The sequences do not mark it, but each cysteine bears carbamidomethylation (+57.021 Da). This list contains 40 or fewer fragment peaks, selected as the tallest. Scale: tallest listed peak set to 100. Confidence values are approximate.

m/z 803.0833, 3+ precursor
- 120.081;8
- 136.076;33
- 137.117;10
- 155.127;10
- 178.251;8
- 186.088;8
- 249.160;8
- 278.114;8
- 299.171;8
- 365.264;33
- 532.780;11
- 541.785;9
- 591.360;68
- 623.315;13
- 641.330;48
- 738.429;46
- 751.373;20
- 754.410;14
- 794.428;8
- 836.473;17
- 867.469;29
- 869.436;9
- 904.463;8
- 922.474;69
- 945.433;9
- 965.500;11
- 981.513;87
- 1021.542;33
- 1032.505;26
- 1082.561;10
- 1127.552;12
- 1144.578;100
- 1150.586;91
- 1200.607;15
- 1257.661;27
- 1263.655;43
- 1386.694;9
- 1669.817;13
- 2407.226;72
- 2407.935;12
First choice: NALK(+8.01)QETEVELYNEFPEPIK(+8.01) - 99%
Mods: a heavy SILAC label on K4 and a heavy SILAC label on K20
Calculated mass: 2406.2290 Da
Precursor error: -0.4 ppm
Share of listed intensity explained: 73%
Bond coverage: 12 of 19
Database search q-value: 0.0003
Source protein: Ras-related protein Rab-7a (RAB7A, P51149)
Location: 172-191
Observed mass: 2406.228 Da
Residues the ladder does not order: N1-A2, K4-E8, P16-E17, P18-I19
Assignments:
- 120.081;8 = Imm-F
- 136.076;33 = Imm-Y
- 137.117;10 = y1-H2O
- 155.127;10 = y1
- 178.251;8 = n/a
- 186.088;8 = b2
- 249.160;8 = n/a
- 278.114;8 = internal YN
- 299.171;8 = b3
- 365.264;33 = y3
- 532.780;11 = n/a
- 541.785;9 = n/a
- 591.360;68 = y5
- 623.315;13 = n/a
- 641.330;48 = n/a
- 738.429;46 = y6
- 751.373;20 = n/a
- 754.410;14 = n/a
- 794.428;8 = n/a
- 836.473;17 = n/a
- 867.469;29 = y7
- 869.436;9 = n/a
- 904.463;8 = b8-H2O
- 922.474;69 = b8
- 945.433;9 = n/a
- 965.500;11 = n/a
- 981.513;87 = y8
- 1021.542;33 = b9
- 1032.505;26 = n/a
- 1082.561;10 = n/a
- 1127.552;12 = y9-NH3
- 1144.578;100 = y9
- 1150.586;91 = b10
- 1200.607;15 = n/a
- 1257.661;27 = y10
- 1263.655;43 = n/a
- 1386.694;9 = y11
- 1669.817;13 = b14
- 2407.226;72 = precursor
- 2407.935;12 = n/a

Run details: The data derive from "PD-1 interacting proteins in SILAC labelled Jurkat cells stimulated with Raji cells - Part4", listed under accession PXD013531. The specimen is from Homo sapiens. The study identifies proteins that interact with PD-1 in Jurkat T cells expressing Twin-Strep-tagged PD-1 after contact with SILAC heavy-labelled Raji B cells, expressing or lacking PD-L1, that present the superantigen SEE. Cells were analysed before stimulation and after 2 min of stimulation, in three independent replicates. Conditions of this sample: strain: Jurkat T cells with heavy-labelled Raji B cells; material: PD-1-OST affinity-purified complexes from cell lysate; extract: Strep-Tactin affinity purification. Cleaved with trypsin. Note that the instrument was Orbitrap Fusion Lumos. The peak lists were processed by MaxQuant, which moves fragments of known charge to their 1+ m/z.